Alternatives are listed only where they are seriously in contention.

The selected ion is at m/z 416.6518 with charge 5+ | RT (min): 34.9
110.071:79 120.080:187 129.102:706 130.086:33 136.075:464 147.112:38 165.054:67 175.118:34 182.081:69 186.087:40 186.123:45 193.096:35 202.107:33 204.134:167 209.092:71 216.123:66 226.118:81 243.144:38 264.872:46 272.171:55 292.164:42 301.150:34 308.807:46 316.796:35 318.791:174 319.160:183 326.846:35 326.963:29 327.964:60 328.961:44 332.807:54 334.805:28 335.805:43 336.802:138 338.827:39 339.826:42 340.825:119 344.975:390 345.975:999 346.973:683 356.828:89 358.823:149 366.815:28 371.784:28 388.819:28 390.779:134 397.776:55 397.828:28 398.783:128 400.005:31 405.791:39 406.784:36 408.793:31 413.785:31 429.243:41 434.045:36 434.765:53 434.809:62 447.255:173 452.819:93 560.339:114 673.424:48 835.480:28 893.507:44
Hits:
1. INKKIYKIGQGYLIKDGK (0.90)
Modifications: none
Formula: C97H163N25O25
Theoretical neutral mass: 2078.2252 Da
Error: -1.2 ppm
Intensity explained: 29%
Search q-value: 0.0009
Source protein: Large ribosomal subunit protein uL3 (RPL3, P39023)
Protein positions: 280-297
Species: Homo sapiens
Precursor neutral mass: 2078.223 Da
Residues the ladder does not order: I1-Q10, G11-Y12
Identified fragments:
  129.102 y1-H2O
  130.086 y1-NH3
  136.075 Imm-Y
  147.112 y1
  186.123 y2-H2O
  204.134 y2
  301.150 y3-H2O
  319.160 y3
  429.243 y4-H2O
  447.255 y4
  560.339 y5
  673.424 y6
  893.507 y8

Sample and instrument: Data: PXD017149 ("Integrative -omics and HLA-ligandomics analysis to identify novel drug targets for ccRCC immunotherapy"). The sample derives from Homo sapiens. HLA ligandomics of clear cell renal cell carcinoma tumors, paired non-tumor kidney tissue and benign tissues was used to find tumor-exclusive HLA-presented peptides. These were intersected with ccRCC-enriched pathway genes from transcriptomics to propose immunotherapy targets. Sample conditions: material: tumor tissue; clinical group: clear cell renal cell carcinoma; extract: HLA class II peptides (Tü39 and L243 immunoprecipitation). Proteolytic digestion was not part of the sample preparation. For these measurements the instrument was LTQ Orbitrap and fragmentation was done by HCD.